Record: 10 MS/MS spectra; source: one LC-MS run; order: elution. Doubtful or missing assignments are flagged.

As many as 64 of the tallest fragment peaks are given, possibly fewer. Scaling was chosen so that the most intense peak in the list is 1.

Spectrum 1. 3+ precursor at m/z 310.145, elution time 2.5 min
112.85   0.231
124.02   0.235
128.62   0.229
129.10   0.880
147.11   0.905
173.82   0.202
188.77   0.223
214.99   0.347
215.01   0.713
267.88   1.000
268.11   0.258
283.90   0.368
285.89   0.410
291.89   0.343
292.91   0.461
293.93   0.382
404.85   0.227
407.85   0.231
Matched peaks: 147.11 -> y1, 129.10 -> y1-H2O
Likeliest peptide: KDFSCNSK (possible, 50%)

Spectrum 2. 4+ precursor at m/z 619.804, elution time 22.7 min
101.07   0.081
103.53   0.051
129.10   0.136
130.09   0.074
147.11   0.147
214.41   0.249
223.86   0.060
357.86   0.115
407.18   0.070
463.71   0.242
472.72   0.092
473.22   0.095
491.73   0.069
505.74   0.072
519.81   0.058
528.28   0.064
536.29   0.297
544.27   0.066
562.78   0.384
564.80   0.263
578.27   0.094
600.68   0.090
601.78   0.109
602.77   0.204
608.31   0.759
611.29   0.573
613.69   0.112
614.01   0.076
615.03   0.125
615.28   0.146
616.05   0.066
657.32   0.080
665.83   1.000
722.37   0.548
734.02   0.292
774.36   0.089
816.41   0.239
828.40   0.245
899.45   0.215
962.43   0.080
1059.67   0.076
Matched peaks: none made
Likeliest peptide: no confident match

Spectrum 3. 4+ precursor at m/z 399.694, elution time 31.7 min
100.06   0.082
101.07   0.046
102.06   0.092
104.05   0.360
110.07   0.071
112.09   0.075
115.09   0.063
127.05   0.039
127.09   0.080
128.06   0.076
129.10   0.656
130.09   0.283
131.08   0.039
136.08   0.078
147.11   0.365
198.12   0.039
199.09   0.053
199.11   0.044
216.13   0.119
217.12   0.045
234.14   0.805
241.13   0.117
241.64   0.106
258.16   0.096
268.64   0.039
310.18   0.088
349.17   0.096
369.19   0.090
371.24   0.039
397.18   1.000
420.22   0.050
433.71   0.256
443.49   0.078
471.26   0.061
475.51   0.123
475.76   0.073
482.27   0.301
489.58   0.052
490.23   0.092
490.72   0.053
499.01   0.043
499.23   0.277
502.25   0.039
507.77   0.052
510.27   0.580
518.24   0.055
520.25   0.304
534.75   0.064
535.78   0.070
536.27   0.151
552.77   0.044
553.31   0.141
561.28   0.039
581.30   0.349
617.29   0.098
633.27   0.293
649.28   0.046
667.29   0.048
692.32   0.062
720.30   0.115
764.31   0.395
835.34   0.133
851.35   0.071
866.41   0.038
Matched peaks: none made
Likeliest peptide: no confident match

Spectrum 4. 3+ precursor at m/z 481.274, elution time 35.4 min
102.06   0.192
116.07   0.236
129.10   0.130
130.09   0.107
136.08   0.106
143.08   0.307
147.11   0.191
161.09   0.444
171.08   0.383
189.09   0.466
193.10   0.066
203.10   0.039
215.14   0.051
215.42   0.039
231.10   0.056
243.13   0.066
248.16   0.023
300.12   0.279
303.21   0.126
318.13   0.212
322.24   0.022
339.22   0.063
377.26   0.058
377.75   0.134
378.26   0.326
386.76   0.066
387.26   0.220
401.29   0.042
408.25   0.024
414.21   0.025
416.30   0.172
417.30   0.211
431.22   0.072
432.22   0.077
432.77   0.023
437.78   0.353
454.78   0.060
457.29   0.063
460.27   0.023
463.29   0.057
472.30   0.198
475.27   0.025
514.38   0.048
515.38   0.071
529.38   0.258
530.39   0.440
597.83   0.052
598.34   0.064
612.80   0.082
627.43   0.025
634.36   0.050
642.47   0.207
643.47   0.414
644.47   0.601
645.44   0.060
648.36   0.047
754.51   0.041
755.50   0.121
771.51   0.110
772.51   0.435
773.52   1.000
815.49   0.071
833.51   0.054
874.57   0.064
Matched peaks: none made
Likeliest peptide: unassigned

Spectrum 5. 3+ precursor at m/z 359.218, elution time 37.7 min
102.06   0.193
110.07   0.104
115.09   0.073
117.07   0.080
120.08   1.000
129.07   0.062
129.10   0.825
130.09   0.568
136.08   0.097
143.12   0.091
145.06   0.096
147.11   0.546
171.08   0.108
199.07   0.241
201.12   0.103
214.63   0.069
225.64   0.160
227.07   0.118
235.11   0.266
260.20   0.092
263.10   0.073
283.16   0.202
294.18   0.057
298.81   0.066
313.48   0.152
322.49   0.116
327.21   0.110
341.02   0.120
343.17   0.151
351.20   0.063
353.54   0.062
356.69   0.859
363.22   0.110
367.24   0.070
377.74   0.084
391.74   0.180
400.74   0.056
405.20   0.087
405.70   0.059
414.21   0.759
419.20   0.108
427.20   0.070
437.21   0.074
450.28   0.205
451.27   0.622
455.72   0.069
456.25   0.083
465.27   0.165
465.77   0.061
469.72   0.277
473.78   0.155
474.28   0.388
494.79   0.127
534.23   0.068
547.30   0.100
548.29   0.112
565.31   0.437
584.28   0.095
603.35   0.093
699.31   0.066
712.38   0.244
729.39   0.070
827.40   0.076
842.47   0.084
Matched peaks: 147.11 -> y1, 294.18 -> y2, 351.20 -> y3, 367.24 -> y6²⁺, 343.17 -> b3, 456.25 -> b4, 363.22 -> b6²⁺, 391.74 -> b7²⁺, 465.27 -> b8²⁺, 129.10 -> y1-H2O, 130.09 -> y1-NH3, 353.54 -> precursor-NH3³⁺, 327.21 -> internal LRG, 120.08 -> imm F
Likeliest peptide: ARDILRGFK (likely, 75%)
Probably mixed in: M(ox)TDFDRFK (3+, m/z 359.17): 450.28 -> y3, 565.31 -> y4, 712.38 -> y5, 827.40 -> y6

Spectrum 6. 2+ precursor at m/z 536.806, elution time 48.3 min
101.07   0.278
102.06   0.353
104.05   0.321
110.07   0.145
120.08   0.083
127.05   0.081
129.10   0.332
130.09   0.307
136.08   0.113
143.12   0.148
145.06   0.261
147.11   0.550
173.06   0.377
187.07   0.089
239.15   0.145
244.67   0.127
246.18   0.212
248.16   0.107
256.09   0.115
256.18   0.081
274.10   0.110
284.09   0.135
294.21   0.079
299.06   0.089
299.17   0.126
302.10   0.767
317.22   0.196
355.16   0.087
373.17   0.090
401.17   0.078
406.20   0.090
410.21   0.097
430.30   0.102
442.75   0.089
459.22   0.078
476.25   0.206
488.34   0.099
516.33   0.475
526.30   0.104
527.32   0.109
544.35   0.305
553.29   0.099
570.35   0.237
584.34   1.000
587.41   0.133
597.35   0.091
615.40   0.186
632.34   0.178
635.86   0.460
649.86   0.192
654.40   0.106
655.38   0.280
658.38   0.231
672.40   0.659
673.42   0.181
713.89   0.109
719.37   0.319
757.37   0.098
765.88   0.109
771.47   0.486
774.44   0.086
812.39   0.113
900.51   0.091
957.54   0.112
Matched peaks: none made
Likeliest peptide: no reliable match

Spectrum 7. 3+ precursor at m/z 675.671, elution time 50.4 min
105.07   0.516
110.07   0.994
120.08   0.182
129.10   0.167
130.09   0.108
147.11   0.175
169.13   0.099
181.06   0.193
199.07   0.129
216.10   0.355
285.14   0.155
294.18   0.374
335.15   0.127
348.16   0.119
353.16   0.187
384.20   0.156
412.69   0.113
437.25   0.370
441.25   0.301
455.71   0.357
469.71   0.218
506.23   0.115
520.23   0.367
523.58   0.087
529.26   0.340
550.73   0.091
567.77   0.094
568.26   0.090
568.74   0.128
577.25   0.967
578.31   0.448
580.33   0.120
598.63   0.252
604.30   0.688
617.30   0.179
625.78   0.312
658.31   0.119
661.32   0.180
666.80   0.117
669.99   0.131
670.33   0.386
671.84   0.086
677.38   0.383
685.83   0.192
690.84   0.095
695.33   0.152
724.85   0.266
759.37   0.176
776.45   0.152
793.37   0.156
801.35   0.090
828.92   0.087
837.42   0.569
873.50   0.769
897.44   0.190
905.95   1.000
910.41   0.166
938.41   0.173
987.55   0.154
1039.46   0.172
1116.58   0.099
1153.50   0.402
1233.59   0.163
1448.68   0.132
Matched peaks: none made
Likeliest peptide: none found

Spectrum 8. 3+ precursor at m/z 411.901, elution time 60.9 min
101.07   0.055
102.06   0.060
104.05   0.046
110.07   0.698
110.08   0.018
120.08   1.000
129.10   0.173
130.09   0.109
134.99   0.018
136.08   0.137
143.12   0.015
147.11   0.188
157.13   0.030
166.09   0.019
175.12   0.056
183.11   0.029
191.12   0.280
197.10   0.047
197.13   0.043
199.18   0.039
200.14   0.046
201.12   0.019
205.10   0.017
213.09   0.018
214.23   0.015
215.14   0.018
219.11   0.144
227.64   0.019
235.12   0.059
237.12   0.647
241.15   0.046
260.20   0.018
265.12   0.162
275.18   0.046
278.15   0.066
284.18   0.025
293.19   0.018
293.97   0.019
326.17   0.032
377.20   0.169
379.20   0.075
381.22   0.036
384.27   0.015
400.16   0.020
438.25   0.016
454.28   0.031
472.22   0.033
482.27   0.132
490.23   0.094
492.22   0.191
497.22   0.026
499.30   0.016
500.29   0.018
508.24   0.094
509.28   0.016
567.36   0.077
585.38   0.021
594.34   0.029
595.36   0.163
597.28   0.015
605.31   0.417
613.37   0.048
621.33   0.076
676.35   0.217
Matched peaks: 147.11 -> y1, 278.15 -> y2, 379.20 -> y3, 508.24 -> y4, 621.33 -> y5, 500.29 -> b4, 613.37 -> b5, 129.10 -> y1-H2O, 130.09 -> y1-NH3, 490.23 -> y4-H2O, 381.22 -> b3-H2O, 191.12 -> b3-H2O²⁺, 482.27 -> b4-H2O, 595.36 -> b5-H2O, 102.06 -> a1, 215.14 -> a2, 104.05 -> imm M
Likeliest peptide: ELRTIIETMK (confident, 99%)
PTMs: none | Monoisotopic mass: 1232.6799 Da

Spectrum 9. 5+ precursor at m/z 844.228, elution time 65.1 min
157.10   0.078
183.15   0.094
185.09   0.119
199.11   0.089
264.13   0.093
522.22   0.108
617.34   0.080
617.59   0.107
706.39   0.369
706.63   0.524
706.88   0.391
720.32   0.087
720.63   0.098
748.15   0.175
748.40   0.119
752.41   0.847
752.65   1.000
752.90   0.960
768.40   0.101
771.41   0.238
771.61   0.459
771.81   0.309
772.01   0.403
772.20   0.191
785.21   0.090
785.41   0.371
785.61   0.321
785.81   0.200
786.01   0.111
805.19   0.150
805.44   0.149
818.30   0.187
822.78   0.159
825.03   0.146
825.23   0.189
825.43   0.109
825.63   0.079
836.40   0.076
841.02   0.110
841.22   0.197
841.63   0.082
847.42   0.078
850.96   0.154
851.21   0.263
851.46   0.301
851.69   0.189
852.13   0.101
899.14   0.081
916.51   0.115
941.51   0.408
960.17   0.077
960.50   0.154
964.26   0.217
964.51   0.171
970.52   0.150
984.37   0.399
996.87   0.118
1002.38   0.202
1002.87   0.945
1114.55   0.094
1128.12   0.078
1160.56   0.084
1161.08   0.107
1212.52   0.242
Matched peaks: none made
Likeliest peptide: not identified

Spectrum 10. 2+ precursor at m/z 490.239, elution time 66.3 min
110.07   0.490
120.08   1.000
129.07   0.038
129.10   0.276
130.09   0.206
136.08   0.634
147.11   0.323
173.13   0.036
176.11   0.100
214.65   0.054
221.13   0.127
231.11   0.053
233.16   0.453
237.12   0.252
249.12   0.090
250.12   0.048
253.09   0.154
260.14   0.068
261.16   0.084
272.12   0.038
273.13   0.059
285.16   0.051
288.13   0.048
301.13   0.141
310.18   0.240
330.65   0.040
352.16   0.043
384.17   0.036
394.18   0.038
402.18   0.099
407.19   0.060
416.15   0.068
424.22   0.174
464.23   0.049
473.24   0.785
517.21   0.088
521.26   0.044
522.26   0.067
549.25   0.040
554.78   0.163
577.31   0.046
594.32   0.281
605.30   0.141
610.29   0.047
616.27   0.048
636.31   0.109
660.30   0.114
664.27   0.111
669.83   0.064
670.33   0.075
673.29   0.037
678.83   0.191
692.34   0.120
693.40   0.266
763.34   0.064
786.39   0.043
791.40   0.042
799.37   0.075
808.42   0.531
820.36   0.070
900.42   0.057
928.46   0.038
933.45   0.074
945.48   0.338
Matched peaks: 147.11 -> y1, 250.12 -> y2, 549.25 -> y5, 129.10 -> y1-H2O, 130.09 -> y1-NH3, 517.21 -> b6-NH3
Likeliest peptide: KSGASCPVCK (possible, 45%)

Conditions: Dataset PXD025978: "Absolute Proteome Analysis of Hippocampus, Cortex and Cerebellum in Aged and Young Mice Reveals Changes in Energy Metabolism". The sample originates from Mus musculus. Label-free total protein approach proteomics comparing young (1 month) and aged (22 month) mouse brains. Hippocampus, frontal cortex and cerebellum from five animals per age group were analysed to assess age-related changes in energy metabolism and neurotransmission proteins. Conditions of this sample: strain: C57BL/10J; extract: SDS lysate, MED FASP LysC and trypsin digest. Enzymatic digestion was performed using trypsin. The instrument was Q Exactive HF, and the fragmentation method was HCD.